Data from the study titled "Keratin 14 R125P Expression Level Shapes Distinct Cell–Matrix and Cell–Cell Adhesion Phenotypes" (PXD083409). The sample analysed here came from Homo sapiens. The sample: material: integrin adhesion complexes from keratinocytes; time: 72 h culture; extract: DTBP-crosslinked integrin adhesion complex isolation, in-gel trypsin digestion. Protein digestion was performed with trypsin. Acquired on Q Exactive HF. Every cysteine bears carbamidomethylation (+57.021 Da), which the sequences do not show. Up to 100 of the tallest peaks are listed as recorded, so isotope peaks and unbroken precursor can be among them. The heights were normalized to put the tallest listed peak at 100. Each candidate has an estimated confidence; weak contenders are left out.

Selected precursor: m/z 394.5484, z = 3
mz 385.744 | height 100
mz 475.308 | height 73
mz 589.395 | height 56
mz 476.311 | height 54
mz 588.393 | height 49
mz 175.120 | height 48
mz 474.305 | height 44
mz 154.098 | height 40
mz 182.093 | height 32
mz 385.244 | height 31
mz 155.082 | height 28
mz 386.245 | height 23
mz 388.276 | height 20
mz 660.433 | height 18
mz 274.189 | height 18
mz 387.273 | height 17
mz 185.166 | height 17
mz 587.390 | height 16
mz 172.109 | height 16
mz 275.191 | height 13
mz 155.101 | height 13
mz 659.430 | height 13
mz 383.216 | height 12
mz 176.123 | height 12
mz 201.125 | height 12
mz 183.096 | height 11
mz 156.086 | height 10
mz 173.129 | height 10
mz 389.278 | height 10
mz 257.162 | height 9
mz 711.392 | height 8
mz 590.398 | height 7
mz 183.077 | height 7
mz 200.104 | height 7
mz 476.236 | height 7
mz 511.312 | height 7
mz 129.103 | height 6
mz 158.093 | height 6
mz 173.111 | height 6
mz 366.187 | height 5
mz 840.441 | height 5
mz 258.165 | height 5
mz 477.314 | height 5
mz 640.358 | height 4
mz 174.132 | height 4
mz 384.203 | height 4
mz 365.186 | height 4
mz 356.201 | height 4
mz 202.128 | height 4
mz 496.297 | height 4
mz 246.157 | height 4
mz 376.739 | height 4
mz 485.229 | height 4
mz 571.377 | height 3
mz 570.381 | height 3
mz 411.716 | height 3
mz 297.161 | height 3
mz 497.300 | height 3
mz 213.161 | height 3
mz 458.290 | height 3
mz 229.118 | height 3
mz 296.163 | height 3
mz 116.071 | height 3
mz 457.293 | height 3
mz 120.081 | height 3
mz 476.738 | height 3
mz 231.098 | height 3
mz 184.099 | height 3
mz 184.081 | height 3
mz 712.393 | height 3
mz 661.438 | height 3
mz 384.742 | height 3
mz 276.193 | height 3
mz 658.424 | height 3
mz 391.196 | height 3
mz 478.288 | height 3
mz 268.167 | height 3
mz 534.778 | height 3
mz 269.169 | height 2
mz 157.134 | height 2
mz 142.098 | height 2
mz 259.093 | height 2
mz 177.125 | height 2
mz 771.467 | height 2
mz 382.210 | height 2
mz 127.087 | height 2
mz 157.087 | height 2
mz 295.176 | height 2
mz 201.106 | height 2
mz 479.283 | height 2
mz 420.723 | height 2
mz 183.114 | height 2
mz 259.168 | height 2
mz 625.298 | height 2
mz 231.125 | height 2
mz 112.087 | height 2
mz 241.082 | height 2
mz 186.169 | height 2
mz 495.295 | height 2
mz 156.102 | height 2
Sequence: LVEEAEKHAR
Certainty: 0.99
Not ruled out: none found
Modified residues: none; Chemical formula: C50H84N16O17; Termini: one end was not made by the enzyme; Order not fixed by the main ion series: none
Matched peaks:
m/z 175.12: y1+
m/z 185.17: a2+
m/z 383.22: y3+
m/z 176.12: y1+ isotope
m/z 711.39: y6+
m/z 476.24: y8-H2O++
m/z 511.31: y4+
m/z 158.09: y1-NH3+
m/z 366.19: y3-NH3+
m/z 840.44: y7+
m/z 640.36: y5+
m/z 356.20: y6++
m/z 246.16: y2+
m/z 411.72: y7-H2O++
m/z 213.16: b2+
m/z 476.74: y8-H2O++ isotope
m/z 712.39: y6+ isotope
m/z 534.78: y9++
m/z 177.13: y1+ 2nd isotope
m/z 420.72: y7++
m/z 112.09: immonium R-NH3
m/z 186.17: a2+ isotope